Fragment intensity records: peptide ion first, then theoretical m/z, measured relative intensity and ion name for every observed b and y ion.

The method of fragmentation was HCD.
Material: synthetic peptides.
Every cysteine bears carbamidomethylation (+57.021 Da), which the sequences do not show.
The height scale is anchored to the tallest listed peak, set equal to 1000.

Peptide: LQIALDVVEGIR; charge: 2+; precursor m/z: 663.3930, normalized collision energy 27
[175.119,40] "y1"
[242.150,1000] "b2"
[345.224,80] "y3"
[355.234,220] "b3"
[426.271,140] "b4"
[474.267,70] "y4"
[539.355,40] "b5"
[542.822,30] "y10^2"
[573.336,130] "y5"
[606.851,20] "y11^2"
[654.382,30] "b6"
[672.404,130] "y6"
[753.451,20] "b7"
[787.431,390] "y7"
[900.515,380] "y8"
[971.552,680] "y9"
[1084.636,820] "y10"

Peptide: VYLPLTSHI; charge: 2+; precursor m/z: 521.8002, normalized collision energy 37
[132.102,80] "y1"
[263.139,1000] "b2"
[269.161,620] "y2"
[334.192,290] "y6^2"
[356.193,330] "y3"
[457.241,380] "y4"
[570.325,210] "y5"
[667.377,790] "y6"
[780.461,180] "y7"
[943.525,30] "y8"

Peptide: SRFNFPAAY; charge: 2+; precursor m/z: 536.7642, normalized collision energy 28
[182.081,780] "y1"
[244.140,10] "b2"
[253.118,440] "y2"
[324.155,10] "y3"
[326.664,60] "b5^2"
[375.190,290] "b6^2"
[410.709,180] "b7^2"
[421.208,200] "y4"
[446.227,150] "b8^2"
[505.252,80] "b4"
[568.277,20] "y5"
[652.320,620] "b5"
[749.373,10] "b6"
[820.410,1000] "b7"
[891.447,840] "b8"

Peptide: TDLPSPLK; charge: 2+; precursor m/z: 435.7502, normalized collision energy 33
[147.113,330] "y1"
[217.082,820] "b2"
[260.197,100] "y2"
[271.171,110] "y5^2"
[327.713,20] "y6^2"
[330.166,20] "b3"
[357.250,950] "y3"
[444.282,330] "y4"
[541.334,1000] "y5"
[654.419,360] "y6"
[769.445,160] "y7"

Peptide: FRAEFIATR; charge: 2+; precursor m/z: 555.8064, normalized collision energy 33
[175.119,680] "y1"
[276.167,70] "y2"
[304.177,190] "b2"
[347.204,130] "y3"
[368.703,50] "y6^2"
[460.288,130] "y4"
[482.272,120] "y8^2"
[504.257,190] "b4"
[607.356,380] "y5"
[651.325,240] "b5"
[736.399,370] "y6"
[764.409,360] "b6"
[807.436,1000] "y7"
[835.446,380] "b7"
[936.494,200] "b8"

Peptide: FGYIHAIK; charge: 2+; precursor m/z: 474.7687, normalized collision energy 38
[147.113,660] "y1"
[205.097,370] "b2"
[260.197,280] "y2"
[309.655,60] "b5^2"
[331.234,520] "y3"
[345.174,80] "b6^2"
[368.160,250] "b3"
[468.293,1000] "y4"
[581.377,460] "y5"
[689.341,140] "b6"
[744.440,230] "y6"
[801.462,740] "y7"

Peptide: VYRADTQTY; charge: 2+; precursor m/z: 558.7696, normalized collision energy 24
[182.081,570] "y1"
[263.139,30] "b2"
[283.129,830] "y2"
[411.187,30] "y3"
[417.709,210] "b7^2"
[419.240,60] "b3"
[468.233,690] "b8^2"
[490.277,20] "b4"
[512.235,20] "y4"
[605.304,130] "b5"
[698.299,20] "y6"
[706.352,150] "b6"
[834.410,1000] "b7"
[854.400,70] "y7"
[935.458,540] "b8"
[1017.464,20] "y8"

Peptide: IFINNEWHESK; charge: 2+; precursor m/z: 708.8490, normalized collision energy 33
[147.113,140] "y1"
[234.145,240] "y2"
[261.160,1000] "b2"
[363.187,130] "y3"
[374.244,40] "b3"
[465.209,30] "y7^2"
[488.287,20] "b4"
[500.246,430] "y4"
[522.231,130] "y8^2"
[578.773,190] "y9^2"
[652.307,140] "y10^2"
[686.326,310] "y5"
[731.372,20] "b6"
[815.368,130] "y6"
[929.411,250] "y7"
[1043.454,560] "y8"
[1156.538,480] "y9"
[1183.553,20] "b9"
[1270.585,10] "b10"
[1303.607,80] "y10"

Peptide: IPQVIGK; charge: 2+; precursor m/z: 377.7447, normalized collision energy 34
[147.113,280] "y1"
[204.134,510] "y2"
[211.144,40] "b2"
[317.218,440] "y3"
[321.203,1000] "y6^2"
[339.203,30] "b3"
[416.287,440] "y4"
[438.271,220] "b4"
[544.345,350] "y5"
[641.398,550] "y6"

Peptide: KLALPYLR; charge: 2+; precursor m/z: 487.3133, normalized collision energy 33
[175.119,80] "y1"
[242.186,60] "b2"
[288.203,10] "y2"
[313.223,30] "b3"
[426.307,40] "b4"
[451.266,10] "y3"
[548.319,570] "y4"
[661.403,190] "y5"
[732.440,1000] "y6"
[845.524,580] "y7"